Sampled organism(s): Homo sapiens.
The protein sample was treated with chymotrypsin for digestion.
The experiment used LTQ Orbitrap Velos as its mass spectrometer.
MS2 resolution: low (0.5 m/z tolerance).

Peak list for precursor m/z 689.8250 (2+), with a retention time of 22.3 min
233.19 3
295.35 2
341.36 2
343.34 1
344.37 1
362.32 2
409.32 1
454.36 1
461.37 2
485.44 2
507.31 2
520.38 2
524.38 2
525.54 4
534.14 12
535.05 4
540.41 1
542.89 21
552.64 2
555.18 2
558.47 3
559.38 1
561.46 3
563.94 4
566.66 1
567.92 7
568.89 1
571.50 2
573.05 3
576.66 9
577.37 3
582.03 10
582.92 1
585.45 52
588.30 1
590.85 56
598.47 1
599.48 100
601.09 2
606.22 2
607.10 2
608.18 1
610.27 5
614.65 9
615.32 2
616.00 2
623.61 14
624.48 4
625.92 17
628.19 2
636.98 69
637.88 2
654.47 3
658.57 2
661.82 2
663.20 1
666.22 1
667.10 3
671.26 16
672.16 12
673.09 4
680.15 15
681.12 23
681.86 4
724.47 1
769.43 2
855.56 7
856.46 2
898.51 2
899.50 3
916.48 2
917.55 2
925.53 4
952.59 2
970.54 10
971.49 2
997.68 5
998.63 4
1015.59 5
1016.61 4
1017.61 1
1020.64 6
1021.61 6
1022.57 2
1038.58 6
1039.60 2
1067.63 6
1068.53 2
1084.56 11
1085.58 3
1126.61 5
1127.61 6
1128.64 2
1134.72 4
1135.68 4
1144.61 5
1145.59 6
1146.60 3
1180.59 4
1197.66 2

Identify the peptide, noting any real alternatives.
AGPDLRNMDNLY (firm)

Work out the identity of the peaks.
295.35 = y2+; 341.36 = b4+; 524.38 = y4+; 542.89 = b10++; 599.48 = b11++; 610.27 = b6+; 625.92 = y10++; 681.12 = parent-H2O++; 855.56 = b8+; 856.46 = b8+ isotope; 925.53 = y7+; 970.54 = b9+; 971.49 = b9+ isotope; 1020.64 = y8-H2O+; 1021.61 = y8-NH3+; 1022.57 = y8-NH3+ isotope; 1038.58 = y8+; 1039.60 = y8+ isotope; 1067.63 = b10-NH3+; 1068.53 = b10-NH3+ isotope; 1084.56 = b10+; 1085.58 = b10+ isotope; 1180.59 = b11-NH3+

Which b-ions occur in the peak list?
b4, b6, b8, b9, b10 and b11.

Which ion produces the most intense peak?
Identity of m/z 599.48: b11++ - the first 11 residues (AGPDLRNMDNL), charge 2+.

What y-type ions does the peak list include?
y2, y4, y7, y8 and y10.